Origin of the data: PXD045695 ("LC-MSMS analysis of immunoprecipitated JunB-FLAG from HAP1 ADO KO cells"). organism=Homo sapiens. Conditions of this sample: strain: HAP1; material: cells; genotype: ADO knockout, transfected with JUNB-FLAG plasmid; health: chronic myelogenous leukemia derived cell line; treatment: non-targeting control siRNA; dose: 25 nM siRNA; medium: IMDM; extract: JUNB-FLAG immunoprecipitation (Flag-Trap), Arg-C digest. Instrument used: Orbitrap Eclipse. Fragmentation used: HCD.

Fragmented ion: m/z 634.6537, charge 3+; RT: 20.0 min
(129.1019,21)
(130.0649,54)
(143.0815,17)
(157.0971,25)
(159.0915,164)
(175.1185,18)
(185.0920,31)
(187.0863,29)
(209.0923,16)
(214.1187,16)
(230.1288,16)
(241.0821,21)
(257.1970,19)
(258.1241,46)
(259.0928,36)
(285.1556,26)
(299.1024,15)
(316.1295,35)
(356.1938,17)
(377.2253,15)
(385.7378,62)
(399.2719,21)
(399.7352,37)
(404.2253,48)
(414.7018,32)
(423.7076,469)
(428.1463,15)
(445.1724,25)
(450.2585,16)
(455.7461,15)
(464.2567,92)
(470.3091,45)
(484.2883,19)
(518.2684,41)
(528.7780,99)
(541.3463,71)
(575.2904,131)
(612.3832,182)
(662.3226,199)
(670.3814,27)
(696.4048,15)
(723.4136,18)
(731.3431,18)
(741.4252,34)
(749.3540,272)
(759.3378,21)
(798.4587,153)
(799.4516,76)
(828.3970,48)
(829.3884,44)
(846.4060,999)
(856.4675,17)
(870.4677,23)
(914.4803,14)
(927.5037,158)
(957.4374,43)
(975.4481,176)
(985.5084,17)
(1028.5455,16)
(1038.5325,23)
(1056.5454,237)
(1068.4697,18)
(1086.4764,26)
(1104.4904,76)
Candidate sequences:
1. KKAAAAAWEEPSSGNGTAR, secure
Modifications: none
Formula: C80H128N26O28
Mass error: +0.1 ppm
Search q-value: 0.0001
From protein: Protein RCC2 (RCC2, Q9P258)
Location: 4-22
Taxon: Homo sapiens
Neutral mass: 1900.939 Da
Fragment assignments:
| m/z | ion |
|---|---|
| 129.1019 | b2++ |
| 143.0815 | int AA |
| 157.0971 | int PS-CO |
| 159.0915 | imm(W) |
| 175.1185 | y1 |
| 185.0920 | int PS |
| 214.1187 | int AAA |
| 230.1288 | int AW-CO |
| 241.0821 | int EE-H2O |
| 257.1970 | b2 |
| 258.1241 | int AW |
| 259.0928 | int EE |
| 285.1556 | int AAAA |
| 316.1295 | int WE |
| 399.2719 | b4 |
| 399.7352 | b8++ |
| 404.2253 | y4 |
| 414.7018 | y9-H2O++ |
| 423.7076 | y9++ |
| 445.1724 | int WEE |
| 455.7461 | b9-NH3++ |
| 464.2567 | b9++ |
| 470.3091 | b5 |
| 518.2684 | y5 |
| 528.7780 | b10++ |
| 541.3463 | b6 |
| 575.2904 | y6 |
| 612.3832 | b7 |
| 662.3226 | y7 |
| 731.3431 | y8-H2O |
| 749.3540 | y8 |
| 798.4587 | b8 |
| 828.3970 | y9-H2O |
| 829.3884 | y9-NH3 |
| 846.4060 | y9 |
| 927.5037 | b9 |
| 957.4374 | y10-H2O |
| 975.4481 | y10 |
| 1038.5325 | b10-H2O |
| 1056.5454 | b10 |
| 1086.4764 | y11-H2O |
| 1104.4904 | y11 |